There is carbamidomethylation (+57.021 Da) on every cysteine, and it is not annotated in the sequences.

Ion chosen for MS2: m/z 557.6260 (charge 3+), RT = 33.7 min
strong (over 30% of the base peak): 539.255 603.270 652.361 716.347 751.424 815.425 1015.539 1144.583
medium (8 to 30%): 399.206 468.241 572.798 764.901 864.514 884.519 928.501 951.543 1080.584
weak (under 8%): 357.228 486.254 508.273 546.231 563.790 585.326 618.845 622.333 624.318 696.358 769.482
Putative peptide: AADLGVESIVIGM[+15.9949]SHR (0.99)
Theoretical neutral mass: 1669.8458 Da; Matched intensity: 78%; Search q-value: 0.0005; Observed mass: 1669.856 Da
Assigned peaks: 399.206 = y3, 603.270 = y5, 716.347 = y6, 815.425 = y7, 928.501 = y8, 1015.539 = y9, 508.273 = y9^2, 1144.583 = y10, 572.798 = y10^2, 622.333 = y11^2, 764.901 = y14^2, 751.424 = y7-CH4SO, 864.514 = y8-CH4SO, 951.543 = y9-CH4SO, 1080.584 = y10-CH4SO, 563.790 = y10-H2O^2

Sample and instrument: This one is from Arabidopsis thaliana. Sample conditions: strain: Col-0; time: 2.5 weeks growth; medium: soil, 16 hour photoperiod. Digestion of the proteins employed trypsin. The instrument used was Q Exactive.